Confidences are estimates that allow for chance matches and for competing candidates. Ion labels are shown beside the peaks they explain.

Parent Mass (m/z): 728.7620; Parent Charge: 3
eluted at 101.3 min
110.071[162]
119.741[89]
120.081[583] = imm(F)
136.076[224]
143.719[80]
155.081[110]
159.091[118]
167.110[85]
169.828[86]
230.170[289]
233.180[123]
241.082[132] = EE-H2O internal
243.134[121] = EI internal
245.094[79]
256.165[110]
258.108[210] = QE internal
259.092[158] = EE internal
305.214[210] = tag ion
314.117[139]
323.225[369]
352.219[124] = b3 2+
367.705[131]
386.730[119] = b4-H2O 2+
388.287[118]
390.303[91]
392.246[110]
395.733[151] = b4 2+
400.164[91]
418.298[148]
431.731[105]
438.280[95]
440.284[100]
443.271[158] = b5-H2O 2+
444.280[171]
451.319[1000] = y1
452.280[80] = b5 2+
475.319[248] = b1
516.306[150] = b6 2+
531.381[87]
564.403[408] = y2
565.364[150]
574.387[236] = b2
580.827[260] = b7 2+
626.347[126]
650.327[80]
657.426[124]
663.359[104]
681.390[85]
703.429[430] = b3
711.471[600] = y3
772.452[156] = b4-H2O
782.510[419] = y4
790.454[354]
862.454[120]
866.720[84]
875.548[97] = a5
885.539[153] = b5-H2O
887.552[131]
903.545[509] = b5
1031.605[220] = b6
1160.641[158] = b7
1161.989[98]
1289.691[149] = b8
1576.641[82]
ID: [TMTpro]-K[Acetyl]VESLQEEIAFLK[TMTpro]
Chance of being right: 90%
Other candidates: nothing close
Chemical formula: C88[13C]14H168N18[15N]4O29 | Calculated mass: 2183.2699 Da | Mass error: -2.6 ppm | Explained intensity: 60% | Bonds covered: 12 of 12 | From protein: Vimentin (VIM, P08670) | Organism: Homo sapiens | Residues the ladder does not order: none

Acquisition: Derived from Homo sapiens. Protein cleavage by trypsin. The fragmentation method was HCD, and the measurements were made on Orbitrap Exploris 480.